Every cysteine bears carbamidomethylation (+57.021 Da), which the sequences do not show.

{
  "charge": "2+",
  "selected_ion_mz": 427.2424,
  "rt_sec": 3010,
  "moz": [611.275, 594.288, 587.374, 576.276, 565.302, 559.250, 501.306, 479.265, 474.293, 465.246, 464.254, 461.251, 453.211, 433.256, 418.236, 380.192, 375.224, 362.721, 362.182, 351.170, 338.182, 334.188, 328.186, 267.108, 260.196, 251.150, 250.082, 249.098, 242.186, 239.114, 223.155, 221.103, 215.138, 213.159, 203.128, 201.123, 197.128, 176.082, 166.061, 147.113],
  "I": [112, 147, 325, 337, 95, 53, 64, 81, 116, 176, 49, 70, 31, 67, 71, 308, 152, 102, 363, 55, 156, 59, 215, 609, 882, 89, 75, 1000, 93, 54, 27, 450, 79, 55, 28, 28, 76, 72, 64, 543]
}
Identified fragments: 147.113 = y1, 260.196 = y2, 375.224 = y3, 474.293 = y4, 587.374 = y5, 362.721 = y6++, 267.108 = b2, 380.192 = b3, 479.265 = b4, 594.288 = b5, 242.186 = y2-H2O, 249.098 = b2-H2O, 362.182 = b3-H2O, 461.251 = b4-H2O, 576.276 = b5-H2O, 239.114 = a2, 418.236 = parent-H2O++, 213.159 = internal LV, 223.155 = internal HL-CO, 251.150 = internal HL, 328.186 = internal LVD, 465.246 = internal HLVD
Hits:
#1 EHLVDLK, probability 99%
PTMs: none | Chemical formula: C38H64N10O12 | Theoretical neutral mass: 852.4705 Da | Precursor error: -0.3 ppm | Matched intensity: 78% | Order not fixed by the main ion series: none

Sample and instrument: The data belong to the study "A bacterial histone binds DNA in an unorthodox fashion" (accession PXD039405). Sample conditions: organism: Bdellovibrio bacteriovorus; material: cells; extract: whole cell extract; method: Q Exactive, HCD, 120 min gradient. Proteins were subjected to digestion with trypsin. Fragmentation mode: HCD.